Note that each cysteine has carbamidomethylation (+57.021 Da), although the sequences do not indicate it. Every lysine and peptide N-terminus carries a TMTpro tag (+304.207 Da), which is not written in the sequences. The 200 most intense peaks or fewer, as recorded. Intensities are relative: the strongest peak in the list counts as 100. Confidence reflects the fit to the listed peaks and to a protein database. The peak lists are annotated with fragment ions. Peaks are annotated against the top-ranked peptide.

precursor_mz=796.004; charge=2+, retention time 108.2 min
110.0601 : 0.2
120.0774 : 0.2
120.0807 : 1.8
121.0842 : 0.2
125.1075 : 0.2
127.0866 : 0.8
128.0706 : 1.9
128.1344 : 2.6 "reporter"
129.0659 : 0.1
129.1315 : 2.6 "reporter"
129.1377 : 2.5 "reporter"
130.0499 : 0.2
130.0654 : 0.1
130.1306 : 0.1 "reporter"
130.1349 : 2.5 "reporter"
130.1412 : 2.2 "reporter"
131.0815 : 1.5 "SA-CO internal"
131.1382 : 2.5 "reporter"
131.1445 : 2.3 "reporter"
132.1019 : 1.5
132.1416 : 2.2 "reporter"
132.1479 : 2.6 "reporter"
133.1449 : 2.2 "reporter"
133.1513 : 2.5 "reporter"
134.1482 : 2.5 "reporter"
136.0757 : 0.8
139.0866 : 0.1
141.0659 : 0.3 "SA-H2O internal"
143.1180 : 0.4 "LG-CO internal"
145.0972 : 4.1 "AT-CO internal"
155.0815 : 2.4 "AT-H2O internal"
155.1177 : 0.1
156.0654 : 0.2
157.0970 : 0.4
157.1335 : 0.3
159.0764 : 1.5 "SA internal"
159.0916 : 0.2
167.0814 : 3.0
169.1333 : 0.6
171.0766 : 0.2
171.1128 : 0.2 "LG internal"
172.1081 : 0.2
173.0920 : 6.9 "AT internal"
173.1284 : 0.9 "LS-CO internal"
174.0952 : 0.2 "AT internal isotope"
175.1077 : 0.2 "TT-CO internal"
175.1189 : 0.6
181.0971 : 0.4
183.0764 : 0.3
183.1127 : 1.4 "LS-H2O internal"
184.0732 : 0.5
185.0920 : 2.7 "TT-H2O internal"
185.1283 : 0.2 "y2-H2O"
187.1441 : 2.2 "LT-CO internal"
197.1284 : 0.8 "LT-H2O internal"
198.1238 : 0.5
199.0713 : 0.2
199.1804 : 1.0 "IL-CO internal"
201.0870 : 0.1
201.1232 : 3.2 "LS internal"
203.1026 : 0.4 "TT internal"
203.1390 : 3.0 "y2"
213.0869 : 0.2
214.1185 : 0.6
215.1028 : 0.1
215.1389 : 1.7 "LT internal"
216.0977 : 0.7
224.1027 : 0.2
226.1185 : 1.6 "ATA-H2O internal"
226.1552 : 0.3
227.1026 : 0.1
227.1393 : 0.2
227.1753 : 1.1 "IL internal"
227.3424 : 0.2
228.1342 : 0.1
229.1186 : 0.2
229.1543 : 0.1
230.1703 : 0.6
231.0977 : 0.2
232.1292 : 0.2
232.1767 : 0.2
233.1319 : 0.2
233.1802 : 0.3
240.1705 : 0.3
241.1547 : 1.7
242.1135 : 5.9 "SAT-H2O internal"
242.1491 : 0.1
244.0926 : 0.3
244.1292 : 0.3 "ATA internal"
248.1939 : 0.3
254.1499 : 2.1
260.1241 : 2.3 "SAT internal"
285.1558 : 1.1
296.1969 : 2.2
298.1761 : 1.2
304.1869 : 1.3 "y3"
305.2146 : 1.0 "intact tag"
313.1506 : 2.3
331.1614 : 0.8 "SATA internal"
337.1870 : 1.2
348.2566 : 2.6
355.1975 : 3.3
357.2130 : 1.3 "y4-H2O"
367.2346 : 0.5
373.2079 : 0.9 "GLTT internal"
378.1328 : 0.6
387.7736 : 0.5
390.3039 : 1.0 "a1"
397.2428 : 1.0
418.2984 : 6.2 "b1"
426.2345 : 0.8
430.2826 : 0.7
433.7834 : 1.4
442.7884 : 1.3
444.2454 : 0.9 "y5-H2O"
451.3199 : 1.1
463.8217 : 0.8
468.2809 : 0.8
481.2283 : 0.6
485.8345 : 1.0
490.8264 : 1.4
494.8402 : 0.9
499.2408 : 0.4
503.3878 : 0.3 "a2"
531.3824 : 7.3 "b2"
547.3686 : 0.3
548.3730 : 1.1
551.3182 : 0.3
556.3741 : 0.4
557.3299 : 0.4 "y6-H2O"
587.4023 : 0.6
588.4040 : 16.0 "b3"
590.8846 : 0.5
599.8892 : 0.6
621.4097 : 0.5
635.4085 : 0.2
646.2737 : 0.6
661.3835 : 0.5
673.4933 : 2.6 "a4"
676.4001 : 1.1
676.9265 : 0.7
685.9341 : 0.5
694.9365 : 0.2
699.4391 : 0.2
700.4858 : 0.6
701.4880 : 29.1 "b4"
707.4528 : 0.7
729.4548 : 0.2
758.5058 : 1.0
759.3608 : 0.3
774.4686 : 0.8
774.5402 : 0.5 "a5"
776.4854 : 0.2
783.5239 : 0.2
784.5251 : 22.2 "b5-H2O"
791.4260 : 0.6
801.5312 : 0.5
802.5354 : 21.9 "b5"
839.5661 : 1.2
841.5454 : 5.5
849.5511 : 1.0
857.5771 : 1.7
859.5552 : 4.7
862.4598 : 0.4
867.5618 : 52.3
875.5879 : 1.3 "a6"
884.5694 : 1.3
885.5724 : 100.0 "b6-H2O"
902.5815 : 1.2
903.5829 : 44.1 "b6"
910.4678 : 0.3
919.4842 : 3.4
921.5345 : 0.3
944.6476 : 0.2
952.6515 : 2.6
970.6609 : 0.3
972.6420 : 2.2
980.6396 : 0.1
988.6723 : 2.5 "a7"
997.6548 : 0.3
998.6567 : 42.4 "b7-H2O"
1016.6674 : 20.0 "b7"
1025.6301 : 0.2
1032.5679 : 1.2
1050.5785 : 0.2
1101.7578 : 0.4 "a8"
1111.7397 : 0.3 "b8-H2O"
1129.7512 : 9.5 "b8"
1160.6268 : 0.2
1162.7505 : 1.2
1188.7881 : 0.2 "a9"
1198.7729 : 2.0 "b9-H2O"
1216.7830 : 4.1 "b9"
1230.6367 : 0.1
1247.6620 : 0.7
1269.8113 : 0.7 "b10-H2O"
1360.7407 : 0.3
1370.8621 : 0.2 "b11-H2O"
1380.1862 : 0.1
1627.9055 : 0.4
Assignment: LLGLTTILSATAL
Probability: 0.99
Modifications: only the fixed ones; Calculated monoisotopic mass: 1589.9928 Da; Bonds covered: 11 of 12; Protein match: Amine oxidase [flavin-containing] B (Maob, P19643); Neutral mass: 1589.993 Da

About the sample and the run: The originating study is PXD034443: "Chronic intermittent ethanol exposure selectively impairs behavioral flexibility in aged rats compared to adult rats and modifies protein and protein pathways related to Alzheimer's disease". The sample under study is from Rattus norvegicus. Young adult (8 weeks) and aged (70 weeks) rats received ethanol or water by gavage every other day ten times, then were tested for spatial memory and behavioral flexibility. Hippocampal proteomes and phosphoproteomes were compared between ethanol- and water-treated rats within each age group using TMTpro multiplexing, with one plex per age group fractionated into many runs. The sample: material: hippocampus; time: aged (70 weeks old at start); tmt mix: ethanol gavage and water gavage rats; fraction: 8. The peptides result from digestion with trypsin. The mass spectrometer was Q Exactive HF.